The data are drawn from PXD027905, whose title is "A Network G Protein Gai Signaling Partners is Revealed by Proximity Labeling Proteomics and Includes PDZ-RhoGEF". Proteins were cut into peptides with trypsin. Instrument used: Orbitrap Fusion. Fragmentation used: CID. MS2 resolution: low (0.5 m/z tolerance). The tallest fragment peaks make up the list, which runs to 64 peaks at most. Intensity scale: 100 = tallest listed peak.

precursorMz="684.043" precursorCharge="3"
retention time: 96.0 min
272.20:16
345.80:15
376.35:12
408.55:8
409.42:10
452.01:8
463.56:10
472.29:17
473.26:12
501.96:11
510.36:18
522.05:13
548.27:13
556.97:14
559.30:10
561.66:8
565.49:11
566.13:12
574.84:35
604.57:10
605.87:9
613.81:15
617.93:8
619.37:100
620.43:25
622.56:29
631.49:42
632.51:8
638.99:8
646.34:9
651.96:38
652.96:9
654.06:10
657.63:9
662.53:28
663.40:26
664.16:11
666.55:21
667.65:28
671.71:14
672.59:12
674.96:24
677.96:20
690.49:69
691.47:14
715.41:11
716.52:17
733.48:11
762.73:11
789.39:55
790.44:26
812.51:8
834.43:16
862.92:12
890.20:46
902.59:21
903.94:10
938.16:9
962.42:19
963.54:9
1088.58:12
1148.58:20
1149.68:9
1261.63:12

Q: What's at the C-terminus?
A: The residue is arginine (R).

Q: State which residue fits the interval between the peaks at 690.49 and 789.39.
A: The difference is 98.90, which corresponds to valine (V), residue mass 99.07.

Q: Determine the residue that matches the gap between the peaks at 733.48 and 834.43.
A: Spacing 100.95 -> threonine (T), residue mass 101.05.

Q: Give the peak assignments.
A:
ion	m/z
y2 +PR	272.20
y5 +PLH	619.37
y6 +A	690.49
y6++	345.80
y7 +V	789.39
y8 +L	902.59
y8++	452.01
y10 +GE	1088.58
b2 +(tmt)-EL	472.29
b3 +S	559.30
b4 +S	646.34
b5 +S	733.48
b6 +T	834.43
b7 +Q	962.42
b8++ +G	510.36
b9 +E	1148.58
b9++	574.84
b10 +L	1261.63
b10++	631.49
b12++ +VA	716.52
b15++ +PLH	890.20
b5-H2O	715.41
b10-H2O++	622.56
b14-H2O++	812.51
y5 isotope	620.43
y6 isotope	691.47
y7 isotope	790.44
b7 isotope	963.54
b9 isotope	1149.68

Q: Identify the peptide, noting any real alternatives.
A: (tmt)-ELSSSTQGELVAPLHPR, 0.99

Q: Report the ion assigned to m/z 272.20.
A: Identity of m/z 272.20: y2 - the last 2 residues (PR), charge 1+.